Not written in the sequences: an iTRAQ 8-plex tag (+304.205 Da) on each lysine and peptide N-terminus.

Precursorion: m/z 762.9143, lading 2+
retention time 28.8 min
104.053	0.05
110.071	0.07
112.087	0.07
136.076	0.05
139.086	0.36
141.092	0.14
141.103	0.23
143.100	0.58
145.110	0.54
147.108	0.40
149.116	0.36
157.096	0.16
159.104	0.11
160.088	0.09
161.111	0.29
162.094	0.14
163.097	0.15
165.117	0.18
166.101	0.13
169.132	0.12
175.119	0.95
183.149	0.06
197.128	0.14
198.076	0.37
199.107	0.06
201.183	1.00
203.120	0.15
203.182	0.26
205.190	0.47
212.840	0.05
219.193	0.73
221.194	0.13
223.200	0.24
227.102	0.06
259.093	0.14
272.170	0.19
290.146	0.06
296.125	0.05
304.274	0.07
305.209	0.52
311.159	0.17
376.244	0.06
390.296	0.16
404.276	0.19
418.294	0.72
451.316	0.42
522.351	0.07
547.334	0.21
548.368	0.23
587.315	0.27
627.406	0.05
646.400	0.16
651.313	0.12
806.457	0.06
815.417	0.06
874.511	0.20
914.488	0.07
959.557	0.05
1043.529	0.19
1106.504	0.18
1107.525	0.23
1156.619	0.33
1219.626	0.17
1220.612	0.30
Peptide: IEVIDIM(ox)TDR
Assignment confidence: 99%
Elemental formula: C58[13C]7H113N16[15N]O22S
Matched intensity: 26%
Cleavages seen: 6 of 9
Protein's organism: Acanthochromis polyacanthus
Neutral mass: 1523.814 Da
Stretches of unproven order: I4-D5, I6-T8
Peak labels: y1 at 175.119 | b1 at 418.294 | tag ion at 305.209 | y9 at 1107.525 | b2 at 547.334 | b5 at 874.511 | y9-CH4SO at 1043.529 | b3 at 646.400 | a1 at 390.296 | y5 at 651.313 | imm. R-NH3 at 112.087 | y8-CH4SO at 914.488 | y7-CH4SO at 815.417 | y2 at 290.146 | imm. M at 104.053

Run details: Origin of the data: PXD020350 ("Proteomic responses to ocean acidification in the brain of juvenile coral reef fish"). Sample organism: Acanthochromis polyacanthus. Sample details: material: whole brain; time: juvenile, 5 weeks old; extract: protein, tryptic peptides, SCX fractionated; mixed channels: control and elevated CO2 (short-term, long-term, inter-generational) for sensitive and tolerant parental phenotypes. Digested with trypsin. Measurements were performed with Q Exactive HF as the instrument.